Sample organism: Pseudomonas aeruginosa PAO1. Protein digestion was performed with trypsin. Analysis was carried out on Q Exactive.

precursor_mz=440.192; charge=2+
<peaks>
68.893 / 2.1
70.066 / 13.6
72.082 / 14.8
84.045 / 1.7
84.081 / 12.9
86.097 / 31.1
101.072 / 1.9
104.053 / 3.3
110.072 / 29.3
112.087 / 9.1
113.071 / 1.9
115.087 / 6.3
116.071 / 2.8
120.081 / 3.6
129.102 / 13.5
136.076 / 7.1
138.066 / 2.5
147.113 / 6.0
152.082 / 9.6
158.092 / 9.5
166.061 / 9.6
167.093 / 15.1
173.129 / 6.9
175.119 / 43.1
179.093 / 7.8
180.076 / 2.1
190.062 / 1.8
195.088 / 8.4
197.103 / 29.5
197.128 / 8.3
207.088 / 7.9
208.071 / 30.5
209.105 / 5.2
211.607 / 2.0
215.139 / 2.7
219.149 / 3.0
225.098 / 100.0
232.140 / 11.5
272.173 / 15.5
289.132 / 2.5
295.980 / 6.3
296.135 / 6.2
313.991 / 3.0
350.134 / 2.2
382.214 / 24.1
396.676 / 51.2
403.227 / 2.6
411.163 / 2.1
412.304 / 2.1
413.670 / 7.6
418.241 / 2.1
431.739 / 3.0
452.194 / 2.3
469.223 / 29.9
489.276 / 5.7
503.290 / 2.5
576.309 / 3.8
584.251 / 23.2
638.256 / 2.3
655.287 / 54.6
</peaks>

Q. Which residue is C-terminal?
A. R, that is, arginine.

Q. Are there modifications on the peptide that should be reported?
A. No modifications to list.

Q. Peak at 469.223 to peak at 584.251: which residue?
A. Peak-to-peak difference 115.028; matches aspartate (D), residue mass 115.027.

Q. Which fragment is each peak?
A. 175.12 -> y1 +R, 469.22 -> y3 +YM, 584.25 -> y4 +D, 655.29 -> y5 +A, 396.68 -> y6++ +H, 225.10 -> b2 +SH, 296.14 -> b3 +A, 411.16 -> b4 +D, 158.09 -> y1-NH3, 289.13 -> y2-NH3, 452.19 -> y3-NH3, 638.26 -> y5-NH3, 207.09 -> b2-H2O, 197.10 -> a2, 209.11 -> int(HA), 350.13 -> int(ADY), 104.05 -> imm(M), 110.07 -> imm(H), 112.09 -> imm(R-NH3), 136.08 -> imm(Y)

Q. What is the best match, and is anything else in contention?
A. SHADYMR (99%)

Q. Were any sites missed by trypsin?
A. No site was missed.

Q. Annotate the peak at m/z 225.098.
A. The annotation at m/z 225.098 is b2, which stands for the first 2 residues (SH), charge 1+.